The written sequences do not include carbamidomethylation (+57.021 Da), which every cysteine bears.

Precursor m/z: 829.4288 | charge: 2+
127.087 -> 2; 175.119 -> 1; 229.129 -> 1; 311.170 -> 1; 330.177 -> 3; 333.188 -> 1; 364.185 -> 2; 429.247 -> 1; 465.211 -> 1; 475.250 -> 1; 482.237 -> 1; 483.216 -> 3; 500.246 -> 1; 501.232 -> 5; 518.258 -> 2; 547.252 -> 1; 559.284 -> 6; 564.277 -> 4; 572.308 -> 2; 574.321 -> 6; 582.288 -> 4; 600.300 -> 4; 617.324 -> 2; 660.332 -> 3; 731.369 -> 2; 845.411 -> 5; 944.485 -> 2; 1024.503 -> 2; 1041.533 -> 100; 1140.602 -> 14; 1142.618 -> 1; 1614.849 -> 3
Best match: TSTGK(+43.01)VPVNATPESAR, 0.60 / (+43.01)-TSTGKVPVNATPESAR, 0.30
The fragments leave the site open.
Neutral mass: 1656.843 Da
Assignments (best match): 175.119 = y1, 229.129 = y2-NH3, 311.170 = internal-PVN, 330.177 = internal-TGK(+43.01), 333.188 = y3, 429.247 = internal-TGK(+43.01)V, 500.246 = b5-H2O, 501.232 = b5-NH3, 518.258 = b5, 559.284 = y5, 600.300 = b6-NH3, 617.324 = b6, 660.332 = y6, 731.369 = y7, 845.411 = y8, 944.485 = y9, 1024.503 = y10-NH3, 1041.533 = y10, 1140.602 = y11

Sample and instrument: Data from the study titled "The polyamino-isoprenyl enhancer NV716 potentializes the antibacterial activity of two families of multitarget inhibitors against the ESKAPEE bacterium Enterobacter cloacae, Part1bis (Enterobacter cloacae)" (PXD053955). Sampled organism(s): Enterobacter cloacae. Recorded for this sample: strain: ATCC 23355; material: cell lysate; extract: streptavidin enrichment of click-labelled proteins. Enzyme used for proteolysis: trypsin. Instrument: Q Exactive Plus. Charge deconvolution was applied to those fragments whose charge was readable.